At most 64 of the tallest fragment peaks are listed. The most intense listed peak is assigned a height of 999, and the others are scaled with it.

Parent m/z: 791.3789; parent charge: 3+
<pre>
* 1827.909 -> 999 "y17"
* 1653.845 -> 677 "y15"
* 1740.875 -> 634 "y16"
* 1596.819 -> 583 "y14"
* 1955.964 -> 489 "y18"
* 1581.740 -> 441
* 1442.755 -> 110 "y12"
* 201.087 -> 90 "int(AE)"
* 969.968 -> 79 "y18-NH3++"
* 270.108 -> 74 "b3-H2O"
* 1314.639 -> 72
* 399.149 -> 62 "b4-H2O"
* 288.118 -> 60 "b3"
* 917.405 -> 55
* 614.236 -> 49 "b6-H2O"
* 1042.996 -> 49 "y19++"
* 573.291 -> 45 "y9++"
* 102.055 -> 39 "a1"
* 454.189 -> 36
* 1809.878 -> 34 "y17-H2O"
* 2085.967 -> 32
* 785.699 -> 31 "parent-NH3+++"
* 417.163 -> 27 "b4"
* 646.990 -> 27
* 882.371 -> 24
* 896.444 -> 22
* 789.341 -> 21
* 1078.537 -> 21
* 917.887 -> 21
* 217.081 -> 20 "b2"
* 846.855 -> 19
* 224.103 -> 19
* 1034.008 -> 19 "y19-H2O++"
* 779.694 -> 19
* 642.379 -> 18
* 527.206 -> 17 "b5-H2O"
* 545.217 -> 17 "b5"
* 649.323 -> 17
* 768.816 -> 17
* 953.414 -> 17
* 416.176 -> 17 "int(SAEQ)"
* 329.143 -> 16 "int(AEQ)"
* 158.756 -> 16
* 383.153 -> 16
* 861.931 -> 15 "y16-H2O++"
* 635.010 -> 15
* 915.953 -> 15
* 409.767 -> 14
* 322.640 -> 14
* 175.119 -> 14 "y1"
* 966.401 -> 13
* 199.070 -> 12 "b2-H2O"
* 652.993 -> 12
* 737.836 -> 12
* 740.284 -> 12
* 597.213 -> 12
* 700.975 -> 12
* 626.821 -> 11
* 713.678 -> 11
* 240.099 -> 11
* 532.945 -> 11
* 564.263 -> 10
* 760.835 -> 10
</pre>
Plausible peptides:
  ESAEQSSGPGPSLRPQNSTTWR: highly likely
Formula: C98H154N32O37 | Mass error: -0.2 ppm | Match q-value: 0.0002 | Protein: Protein PRRC2A (PRRC2A, P48634) | Protein positions: 187-208 | Observed mass: 2371.115 Da | Order taken from the database: E1-S2, P9-G10, P11-L13, R14-W21

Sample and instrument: Taxonomy: Homo sapiens. Sample details: strain: HCT116; material: cells; treatment: DSP crosslinking; extract: immunoprecipitation, on-bead tryptic digest. The proteins were cleaved with trypsin. The mass spectrometer used for acquisition was Q Exactive Plus. Fragment peaks have been charge-reduced to 1+ wherever their charge could be determined.